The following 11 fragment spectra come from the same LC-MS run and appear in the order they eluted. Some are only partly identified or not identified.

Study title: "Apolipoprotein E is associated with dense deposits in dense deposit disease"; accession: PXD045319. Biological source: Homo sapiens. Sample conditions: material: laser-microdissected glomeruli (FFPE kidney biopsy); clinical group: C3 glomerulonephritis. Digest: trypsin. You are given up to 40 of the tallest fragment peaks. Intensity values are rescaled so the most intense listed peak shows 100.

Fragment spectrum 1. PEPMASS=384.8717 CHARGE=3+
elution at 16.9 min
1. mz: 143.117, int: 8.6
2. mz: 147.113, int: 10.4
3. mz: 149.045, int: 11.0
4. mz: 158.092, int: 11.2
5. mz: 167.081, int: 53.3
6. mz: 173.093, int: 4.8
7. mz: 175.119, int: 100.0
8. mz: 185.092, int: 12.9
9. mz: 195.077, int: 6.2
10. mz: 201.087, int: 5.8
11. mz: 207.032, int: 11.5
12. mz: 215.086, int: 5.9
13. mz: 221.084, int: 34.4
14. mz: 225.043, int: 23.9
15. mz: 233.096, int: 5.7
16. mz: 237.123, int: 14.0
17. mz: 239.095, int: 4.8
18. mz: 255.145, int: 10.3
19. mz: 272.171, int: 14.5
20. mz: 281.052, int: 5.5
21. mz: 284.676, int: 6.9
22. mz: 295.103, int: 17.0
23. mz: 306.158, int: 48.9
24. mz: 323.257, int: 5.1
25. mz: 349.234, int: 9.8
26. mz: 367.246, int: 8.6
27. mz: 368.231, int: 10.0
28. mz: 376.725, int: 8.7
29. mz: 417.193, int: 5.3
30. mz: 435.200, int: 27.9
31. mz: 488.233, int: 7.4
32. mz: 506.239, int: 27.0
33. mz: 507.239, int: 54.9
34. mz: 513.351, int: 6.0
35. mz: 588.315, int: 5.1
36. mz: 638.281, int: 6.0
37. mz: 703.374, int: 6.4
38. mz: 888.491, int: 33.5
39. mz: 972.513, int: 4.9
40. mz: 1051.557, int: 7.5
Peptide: TYSAK(me)LDNAR [long shot]
Fragment assignments: [(175.119, "y1"), (888.491, "y8"), (237.123, "a2"), (158.092, "y1-17"), (1051.557, "y9"), (588.315, "y5")]

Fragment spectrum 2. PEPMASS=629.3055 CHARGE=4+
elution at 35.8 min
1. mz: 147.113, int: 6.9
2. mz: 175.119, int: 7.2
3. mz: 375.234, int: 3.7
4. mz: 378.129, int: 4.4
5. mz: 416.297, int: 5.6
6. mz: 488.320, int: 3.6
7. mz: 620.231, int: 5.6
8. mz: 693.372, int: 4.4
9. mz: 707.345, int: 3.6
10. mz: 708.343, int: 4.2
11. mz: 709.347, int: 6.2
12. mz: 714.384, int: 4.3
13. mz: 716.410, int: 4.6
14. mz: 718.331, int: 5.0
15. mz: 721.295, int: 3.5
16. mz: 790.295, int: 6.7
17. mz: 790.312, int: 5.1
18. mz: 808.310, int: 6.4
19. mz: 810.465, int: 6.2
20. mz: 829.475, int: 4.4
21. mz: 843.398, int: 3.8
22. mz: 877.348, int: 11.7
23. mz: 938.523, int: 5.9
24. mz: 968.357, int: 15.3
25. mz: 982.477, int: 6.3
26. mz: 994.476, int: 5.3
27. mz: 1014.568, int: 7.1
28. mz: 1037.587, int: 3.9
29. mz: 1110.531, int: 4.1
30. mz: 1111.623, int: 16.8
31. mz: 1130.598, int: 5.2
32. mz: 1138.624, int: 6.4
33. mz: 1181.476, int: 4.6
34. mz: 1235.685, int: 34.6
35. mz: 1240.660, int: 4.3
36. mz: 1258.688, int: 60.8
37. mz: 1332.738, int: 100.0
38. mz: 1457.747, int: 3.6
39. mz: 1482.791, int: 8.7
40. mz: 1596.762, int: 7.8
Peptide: C(cam)RSTDTSC(cam)VNPPTVQNAHILSR isolated at M+1 [near certain]
Fragment assignments: [(1332.738, "y12"), (1235.685, "y11"), (968.357, "b8"), (175.119, "y1"), (1138.624, "y10"), (810.465, "y7"), (938.523, "y8"), (790.312, "b7-18"), (1181.476, "b10"), (1037.587, "y9"), (375.234, "y3"), (488.320, "y4"), (721.295, "b6")]

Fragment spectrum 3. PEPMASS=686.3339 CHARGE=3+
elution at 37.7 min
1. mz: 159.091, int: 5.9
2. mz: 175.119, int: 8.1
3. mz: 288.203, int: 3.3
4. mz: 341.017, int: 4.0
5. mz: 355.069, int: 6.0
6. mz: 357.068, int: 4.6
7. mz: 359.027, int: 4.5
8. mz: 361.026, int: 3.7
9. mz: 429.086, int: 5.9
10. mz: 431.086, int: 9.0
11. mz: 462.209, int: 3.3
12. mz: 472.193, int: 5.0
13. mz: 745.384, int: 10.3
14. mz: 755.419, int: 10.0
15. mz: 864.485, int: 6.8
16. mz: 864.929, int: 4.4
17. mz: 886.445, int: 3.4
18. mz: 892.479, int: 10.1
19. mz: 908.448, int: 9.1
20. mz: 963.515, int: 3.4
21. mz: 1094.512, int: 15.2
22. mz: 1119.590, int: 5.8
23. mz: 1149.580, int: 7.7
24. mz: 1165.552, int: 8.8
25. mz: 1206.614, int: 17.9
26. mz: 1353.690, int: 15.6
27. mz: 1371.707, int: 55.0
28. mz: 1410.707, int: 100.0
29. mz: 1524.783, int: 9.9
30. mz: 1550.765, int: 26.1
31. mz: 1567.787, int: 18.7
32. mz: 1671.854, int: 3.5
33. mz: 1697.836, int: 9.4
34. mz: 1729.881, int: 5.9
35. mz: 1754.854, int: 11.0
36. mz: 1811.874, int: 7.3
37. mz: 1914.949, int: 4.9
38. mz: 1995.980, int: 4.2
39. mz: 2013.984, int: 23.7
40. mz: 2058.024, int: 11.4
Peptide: GGGGGGFR(cit)GFSSGSAVVSGGSRR [toss-up]
Fragment assignments: [(1410.707, "y15"), (1550.765, "y16-17"), (1567.787, "y16"), (1206.614, "y13"), (1353.690, "y14"), (1754.854, "y18-17"), (1697.836, "y17-17"), (175.119, "y1"), (1811.874, "y19-17"), (1119.590, "y12"), (472.193, "b7-18"), (886.445, "y18^2+")]

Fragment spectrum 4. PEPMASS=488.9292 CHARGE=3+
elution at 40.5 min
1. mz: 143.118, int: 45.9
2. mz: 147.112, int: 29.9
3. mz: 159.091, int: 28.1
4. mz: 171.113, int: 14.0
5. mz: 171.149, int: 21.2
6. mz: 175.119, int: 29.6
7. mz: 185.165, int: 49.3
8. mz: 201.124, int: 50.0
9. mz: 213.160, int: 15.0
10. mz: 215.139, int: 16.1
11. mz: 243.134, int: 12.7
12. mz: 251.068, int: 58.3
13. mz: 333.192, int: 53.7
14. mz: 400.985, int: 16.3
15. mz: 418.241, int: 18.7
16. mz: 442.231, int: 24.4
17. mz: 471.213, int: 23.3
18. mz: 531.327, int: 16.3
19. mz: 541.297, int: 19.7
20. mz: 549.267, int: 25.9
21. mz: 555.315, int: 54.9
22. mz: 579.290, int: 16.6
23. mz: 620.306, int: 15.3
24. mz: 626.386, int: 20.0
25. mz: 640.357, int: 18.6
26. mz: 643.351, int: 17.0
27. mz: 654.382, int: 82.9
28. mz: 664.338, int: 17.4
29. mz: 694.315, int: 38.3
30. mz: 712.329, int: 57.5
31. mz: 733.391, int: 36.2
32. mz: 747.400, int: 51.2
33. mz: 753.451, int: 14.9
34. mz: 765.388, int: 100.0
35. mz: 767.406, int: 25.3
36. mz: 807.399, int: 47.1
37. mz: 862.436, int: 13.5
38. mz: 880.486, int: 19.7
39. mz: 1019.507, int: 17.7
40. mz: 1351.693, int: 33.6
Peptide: IPK(me)SDVVYTDWK [likely] / IPKSD(me)VVYTDWK [long shot]
The site of the modification is ambiguous.
Fragment assignments for the first candidate: [(654.382, "b6"), (712.329, "y5"), (555.315, "b5"), (333.192, "y2"), (694.315, "y5-18"), (1351.693, "y11"), (147.112, "y1"), (159.091, "immonium W"), (549.267, "y4"), (442.231, "int. PK(me)SD"), (626.386, "a6"), (541.297, "int. PK(me)SDV"), (753.451, "b7")]

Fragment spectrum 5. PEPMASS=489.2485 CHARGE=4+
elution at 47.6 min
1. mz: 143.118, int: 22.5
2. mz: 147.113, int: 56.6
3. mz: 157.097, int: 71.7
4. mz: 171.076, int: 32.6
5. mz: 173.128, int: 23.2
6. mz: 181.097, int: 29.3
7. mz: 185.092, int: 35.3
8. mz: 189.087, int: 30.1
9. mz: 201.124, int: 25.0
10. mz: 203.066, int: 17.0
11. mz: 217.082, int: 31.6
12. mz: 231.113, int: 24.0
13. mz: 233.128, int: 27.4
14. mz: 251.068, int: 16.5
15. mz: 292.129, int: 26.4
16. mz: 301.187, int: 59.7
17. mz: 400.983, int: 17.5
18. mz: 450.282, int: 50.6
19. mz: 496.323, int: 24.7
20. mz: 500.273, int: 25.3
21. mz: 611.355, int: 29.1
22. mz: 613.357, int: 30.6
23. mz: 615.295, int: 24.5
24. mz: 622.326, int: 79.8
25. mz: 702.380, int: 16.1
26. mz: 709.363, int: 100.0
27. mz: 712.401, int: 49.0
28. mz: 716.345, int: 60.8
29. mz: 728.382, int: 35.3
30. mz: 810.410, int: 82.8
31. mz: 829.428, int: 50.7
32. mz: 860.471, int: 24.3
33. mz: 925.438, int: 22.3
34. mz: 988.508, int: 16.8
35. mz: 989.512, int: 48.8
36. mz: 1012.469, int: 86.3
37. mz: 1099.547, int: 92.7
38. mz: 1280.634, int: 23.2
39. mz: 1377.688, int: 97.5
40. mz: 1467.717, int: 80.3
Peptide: TDLEK(me)DIISDTSGDFRK [likely] / TDLE(me)KDIISDTSGDFRK [long shot] / TDLEKD(me)IISDTSGDFRK [long shot]
The site of the modification is ambiguous.
Fragment assignments for the first candidate: [(709.363, "y6"), (1012.469, "y9"), (810.410, "y7"), (622.326, "y5"), (716.345, "b6"), (147.113, "y1"), (829.428, "b7"), (450.282, "y3"), (217.082, "b2"), (189.087, "a2"), (500.273, "int. DLEK(me)"), (925.438, "y8")]

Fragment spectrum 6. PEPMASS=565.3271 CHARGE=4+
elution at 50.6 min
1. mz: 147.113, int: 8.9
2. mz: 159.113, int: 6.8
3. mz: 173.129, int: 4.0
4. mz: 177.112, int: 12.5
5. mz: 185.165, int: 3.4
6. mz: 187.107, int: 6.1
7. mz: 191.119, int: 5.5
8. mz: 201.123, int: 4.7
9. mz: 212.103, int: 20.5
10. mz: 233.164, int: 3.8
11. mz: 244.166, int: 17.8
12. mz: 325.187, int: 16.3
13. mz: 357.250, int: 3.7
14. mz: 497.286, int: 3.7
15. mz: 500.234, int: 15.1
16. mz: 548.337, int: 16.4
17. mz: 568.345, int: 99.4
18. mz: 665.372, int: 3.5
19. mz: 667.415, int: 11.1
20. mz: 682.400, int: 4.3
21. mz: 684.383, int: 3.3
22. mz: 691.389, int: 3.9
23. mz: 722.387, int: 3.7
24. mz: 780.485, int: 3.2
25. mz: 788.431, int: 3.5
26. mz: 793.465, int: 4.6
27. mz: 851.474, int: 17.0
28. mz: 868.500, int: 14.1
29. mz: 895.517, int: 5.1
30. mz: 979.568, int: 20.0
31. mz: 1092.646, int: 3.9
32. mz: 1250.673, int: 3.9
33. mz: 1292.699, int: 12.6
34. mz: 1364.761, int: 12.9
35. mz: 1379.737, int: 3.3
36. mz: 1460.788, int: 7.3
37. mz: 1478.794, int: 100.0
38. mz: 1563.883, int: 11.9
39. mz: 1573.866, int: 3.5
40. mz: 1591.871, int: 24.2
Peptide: VSPR(me)AASPAKPSSLDLVPNLPK [likely]
Fragment assignments: [(1478.794, "b15"), (568.345, "y5"), (1591.871, "b16"), (212.103, "int. PN"), (979.568, "b10"), (244.166, "y2"), (851.474, "b9"), (325.187, "int. PNL"), (500.234, "int. PSSLD"), (1563.883, "a16"), (667.415, "y6"), (147.113, "y1"), (1460.788, "b15-18"), (159.113, "a2"), (187.107, "b2"), (895.517, "y8"), (201.123, "int. SL"), (682.400, "b14^2+"), (173.129, "int. SL-28"), (1250.673, "b13"), (691.389, "y20^3+"), (497.286, "int. PR(me)AAS"), (357.250, "y3"), (1573.866, "b16-18"), (665.372, "b7-18"), (780.485, "y7")]

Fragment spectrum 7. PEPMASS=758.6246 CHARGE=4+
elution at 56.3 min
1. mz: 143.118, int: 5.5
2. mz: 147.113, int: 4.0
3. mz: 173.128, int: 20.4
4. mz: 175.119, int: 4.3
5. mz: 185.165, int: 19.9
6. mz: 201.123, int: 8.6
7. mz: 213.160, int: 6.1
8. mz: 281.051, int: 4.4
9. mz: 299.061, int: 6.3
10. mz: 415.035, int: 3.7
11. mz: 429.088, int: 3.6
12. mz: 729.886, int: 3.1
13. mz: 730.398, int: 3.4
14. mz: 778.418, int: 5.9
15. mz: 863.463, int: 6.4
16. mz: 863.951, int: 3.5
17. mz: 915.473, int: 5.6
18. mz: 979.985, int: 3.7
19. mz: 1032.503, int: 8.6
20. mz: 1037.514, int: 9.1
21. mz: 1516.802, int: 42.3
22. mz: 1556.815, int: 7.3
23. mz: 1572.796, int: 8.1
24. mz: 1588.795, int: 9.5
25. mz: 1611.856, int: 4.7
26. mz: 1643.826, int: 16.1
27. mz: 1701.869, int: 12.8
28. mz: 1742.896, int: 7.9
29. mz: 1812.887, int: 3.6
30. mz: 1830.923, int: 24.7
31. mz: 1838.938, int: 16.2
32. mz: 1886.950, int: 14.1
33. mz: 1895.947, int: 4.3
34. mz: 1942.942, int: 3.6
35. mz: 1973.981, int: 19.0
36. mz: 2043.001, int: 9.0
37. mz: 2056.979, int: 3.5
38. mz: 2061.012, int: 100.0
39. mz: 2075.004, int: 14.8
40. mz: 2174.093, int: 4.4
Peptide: GLDGP(ox)P(ox)GPDGLQGP(ox)P(ox)GPP(ox)GTSSVAHGFLITR [long shot] / GLDGPP(ox)GP(ox)DGLQGP(ox)P(ox)GPP(ox)GTSSVAHGFLITR [long shot] / GLDGP(ox)P(ox)GP(ox)DGLQGPP(ox)GPP(ox)GTSSVAHGFLITR [long shot]
The site of the modification is ambiguous.
Fragment assignments for the first candidate: [(1838.938, "y18"), (863.463, "y17^2+"), (778.418, "y15^2+"), (143.118, "a2"), (1895.947, "y19"), (175.119, "y1"), (729.886, "y14^2+")]

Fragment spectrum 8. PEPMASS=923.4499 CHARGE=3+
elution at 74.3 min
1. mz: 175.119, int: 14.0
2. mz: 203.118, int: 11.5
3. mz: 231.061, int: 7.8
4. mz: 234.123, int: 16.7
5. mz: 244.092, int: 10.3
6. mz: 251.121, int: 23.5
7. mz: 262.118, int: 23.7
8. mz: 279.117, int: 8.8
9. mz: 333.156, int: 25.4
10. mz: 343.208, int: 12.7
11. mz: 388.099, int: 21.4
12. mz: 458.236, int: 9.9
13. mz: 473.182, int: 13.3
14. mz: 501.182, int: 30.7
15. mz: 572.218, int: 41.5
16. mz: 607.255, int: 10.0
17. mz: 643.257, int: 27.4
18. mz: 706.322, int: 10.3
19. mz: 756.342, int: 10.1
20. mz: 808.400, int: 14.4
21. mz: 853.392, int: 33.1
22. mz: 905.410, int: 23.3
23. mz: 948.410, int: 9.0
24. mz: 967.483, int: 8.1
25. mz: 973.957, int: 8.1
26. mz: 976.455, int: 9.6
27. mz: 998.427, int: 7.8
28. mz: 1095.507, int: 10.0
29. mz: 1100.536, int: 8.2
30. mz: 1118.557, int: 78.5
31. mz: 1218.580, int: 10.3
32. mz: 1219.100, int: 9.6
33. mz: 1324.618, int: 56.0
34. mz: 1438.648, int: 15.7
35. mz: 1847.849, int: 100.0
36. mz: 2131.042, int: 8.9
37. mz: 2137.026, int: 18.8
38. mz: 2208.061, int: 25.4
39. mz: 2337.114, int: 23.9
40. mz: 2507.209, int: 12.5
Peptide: NFAVEAANYQDTIGRLQDEIQNMK [likely]
Fragment assignments: [(1118.557, "y9"), (333.156, "b3"), (2208.061, "y19"), (2337.114, "y20"), (262.118, "b2"), (2137.026, "y18"), (234.123, "a2"), (2507.209, "y22"), (1218.580, "y21^2+"), (1100.536, "y9-18"), (967.483, "y16-18^2+")]

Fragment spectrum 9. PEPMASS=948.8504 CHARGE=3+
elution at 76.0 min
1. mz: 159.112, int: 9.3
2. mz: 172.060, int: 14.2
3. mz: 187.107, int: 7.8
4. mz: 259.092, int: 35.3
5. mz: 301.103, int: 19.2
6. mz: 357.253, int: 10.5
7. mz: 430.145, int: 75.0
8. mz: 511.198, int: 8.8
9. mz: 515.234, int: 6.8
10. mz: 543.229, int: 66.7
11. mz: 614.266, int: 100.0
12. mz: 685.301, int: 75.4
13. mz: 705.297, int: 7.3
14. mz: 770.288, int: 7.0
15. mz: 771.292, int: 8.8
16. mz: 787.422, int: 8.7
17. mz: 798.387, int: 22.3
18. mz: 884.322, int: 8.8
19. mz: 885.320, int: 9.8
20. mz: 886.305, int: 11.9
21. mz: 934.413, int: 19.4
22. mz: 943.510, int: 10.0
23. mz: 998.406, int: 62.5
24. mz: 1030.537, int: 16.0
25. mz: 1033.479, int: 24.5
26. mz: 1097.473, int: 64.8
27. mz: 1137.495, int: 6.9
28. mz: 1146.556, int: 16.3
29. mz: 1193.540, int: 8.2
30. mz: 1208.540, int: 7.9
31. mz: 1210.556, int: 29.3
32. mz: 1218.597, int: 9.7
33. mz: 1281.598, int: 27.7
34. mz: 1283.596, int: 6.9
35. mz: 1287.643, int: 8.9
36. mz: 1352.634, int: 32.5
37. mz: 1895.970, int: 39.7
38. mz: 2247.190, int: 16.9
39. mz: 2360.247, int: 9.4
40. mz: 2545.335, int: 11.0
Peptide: SVLGQLGITK(me)VFSNGADLSGVTEEAPLK [long shot]
Fragment assignments: [(2247.190, "y22"), (1030.537, "y10"), (2545.335, "y25"), (357.253, "y3"), (943.510, "y9"), (2360.247, "y23"), (159.112, "a2"), (787.422, "y7"), (187.107, "b2")]

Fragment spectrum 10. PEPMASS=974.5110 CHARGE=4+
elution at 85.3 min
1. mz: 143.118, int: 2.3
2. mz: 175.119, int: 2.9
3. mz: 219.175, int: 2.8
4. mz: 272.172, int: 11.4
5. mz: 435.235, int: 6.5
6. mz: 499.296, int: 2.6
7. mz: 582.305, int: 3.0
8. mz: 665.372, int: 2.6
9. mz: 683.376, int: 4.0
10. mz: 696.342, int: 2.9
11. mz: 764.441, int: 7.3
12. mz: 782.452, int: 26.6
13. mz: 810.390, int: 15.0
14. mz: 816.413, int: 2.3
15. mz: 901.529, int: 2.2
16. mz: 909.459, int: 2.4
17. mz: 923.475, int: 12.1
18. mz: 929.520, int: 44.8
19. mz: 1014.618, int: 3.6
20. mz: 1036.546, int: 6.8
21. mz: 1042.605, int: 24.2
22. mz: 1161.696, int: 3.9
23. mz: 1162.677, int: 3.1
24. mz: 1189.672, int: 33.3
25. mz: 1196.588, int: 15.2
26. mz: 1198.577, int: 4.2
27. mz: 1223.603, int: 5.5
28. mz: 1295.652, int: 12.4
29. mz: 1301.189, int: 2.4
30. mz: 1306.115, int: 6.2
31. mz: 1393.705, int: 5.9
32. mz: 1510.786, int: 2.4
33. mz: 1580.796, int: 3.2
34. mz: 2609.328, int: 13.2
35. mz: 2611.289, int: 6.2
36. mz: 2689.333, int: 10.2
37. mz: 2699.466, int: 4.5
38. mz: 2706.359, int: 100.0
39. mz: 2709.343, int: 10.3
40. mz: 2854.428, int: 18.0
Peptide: unidentified

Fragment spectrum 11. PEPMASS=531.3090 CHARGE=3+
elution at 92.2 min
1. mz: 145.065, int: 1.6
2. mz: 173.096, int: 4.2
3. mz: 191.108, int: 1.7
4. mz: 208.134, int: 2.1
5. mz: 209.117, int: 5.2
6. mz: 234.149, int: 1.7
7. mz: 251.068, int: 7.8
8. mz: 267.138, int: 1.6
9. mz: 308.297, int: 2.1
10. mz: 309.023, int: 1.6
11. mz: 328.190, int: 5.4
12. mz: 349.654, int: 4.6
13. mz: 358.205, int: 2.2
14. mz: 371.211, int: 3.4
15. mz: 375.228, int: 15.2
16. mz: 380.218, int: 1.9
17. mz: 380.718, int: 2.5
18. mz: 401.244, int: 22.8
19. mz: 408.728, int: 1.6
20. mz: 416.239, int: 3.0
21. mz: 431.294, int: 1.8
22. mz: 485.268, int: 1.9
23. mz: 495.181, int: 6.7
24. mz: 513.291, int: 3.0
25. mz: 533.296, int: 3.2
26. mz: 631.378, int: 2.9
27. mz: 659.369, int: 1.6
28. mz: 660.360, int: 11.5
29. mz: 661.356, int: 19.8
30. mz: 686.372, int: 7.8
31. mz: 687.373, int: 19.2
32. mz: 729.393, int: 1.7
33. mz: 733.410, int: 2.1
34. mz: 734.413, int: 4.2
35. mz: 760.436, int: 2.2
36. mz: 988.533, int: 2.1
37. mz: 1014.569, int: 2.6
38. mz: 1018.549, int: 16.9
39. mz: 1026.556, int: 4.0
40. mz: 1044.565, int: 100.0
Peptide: QKTRVFAVVITDGR isolated at M+2 [toss-up]
Fragment assignments: [(660.360, "y6"), (371.211, "y7-18^2+"), (416.239, "b7^2+"), (380.718, "b6^2+"), (760.436, "b6"), (358.205, "b3"), (380.218, "y7^2+")]